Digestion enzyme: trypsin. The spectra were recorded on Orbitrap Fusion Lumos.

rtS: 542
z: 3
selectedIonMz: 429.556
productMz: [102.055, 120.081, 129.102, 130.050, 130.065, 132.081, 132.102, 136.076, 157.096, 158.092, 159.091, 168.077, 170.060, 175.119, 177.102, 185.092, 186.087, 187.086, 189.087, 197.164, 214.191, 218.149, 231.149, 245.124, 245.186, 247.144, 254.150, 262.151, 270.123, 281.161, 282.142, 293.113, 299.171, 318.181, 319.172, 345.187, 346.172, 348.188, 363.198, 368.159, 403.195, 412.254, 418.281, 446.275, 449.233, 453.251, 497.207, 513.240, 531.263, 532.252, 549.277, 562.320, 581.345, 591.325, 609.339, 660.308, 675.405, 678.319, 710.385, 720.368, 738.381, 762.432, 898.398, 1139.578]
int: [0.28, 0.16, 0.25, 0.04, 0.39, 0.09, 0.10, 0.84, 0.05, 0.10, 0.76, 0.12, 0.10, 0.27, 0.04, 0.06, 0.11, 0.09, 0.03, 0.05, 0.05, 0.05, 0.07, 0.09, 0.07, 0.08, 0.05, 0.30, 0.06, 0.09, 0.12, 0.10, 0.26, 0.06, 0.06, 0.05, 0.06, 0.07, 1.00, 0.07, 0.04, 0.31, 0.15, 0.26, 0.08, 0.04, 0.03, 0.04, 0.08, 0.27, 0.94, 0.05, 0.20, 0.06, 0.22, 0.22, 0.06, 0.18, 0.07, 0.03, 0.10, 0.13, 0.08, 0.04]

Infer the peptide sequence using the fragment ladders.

Taking the precursor at m/z 429.556 with its charge of 3+, we get a neutral mass of 1285.646 Da.

The y ions, taken from the C-terminus, build up from water plus a proton (19.018):
y1 175.119: +156.101 = R
y2 262.151: +87.032 = S
y3 363.198: +101.047 = T
y4 549.277: +186.079 = W
y5 678.319: +129.042 = E
The whole peptide (MH+) lies 608.33 above the last y ion, matching unidentified residues

b ladder (N-terminus first), start = proton (1.007):
b(n) 446.275: +445.268 = unidentified residues
b(n) 609.339: +163.064 = Y
b(n) 738.381: +129.042 = E

Sequence with mass gaps: [445.268 Da]YEWTSR.

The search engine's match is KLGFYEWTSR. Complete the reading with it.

445.268: KLGF, 445.269 by calculation
The whole peptide comes to 1285.646 Da, against 1285.646 measured.

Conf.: almost certain
Peak annotations:
| m/z | ion |
|---|---|
| 363.198 | y3 |
| 549.277 | y4 |
| 136.076 | imm. Y |
| 159.091 | imm. W |
| 262.151 | y2 |
| 102.055 | imm. E |
| 532.252 | y4-NH3 |
| 175.119 | y1 |
| 446.275 | b4 |
| 660.308 | y5-H2O |
| 609.339 | b5 |
| 581.345 | a5 |
| 678.319 | y5 |
| 120.081 | imm. F |
| 418.281 | a4 |
| 158.092 | y1-NH3 |
| 738.381 | b6 |
| 293.113 | int. YE |
| 245.124 | y2-NH3 |
| 531.263 | y4-H2O |
| 710.385 | a6 |
| 368.159 | int. GFY |
| 346.172 | y3-NH3 |
| 318.181 | int. LGF |
| 591.325 | b5-H2O |
| 345.187 | y3-H2O |
| 214.191 | a2 |
| 189.087 | int. TS |
| 720.368 | b6-H2O |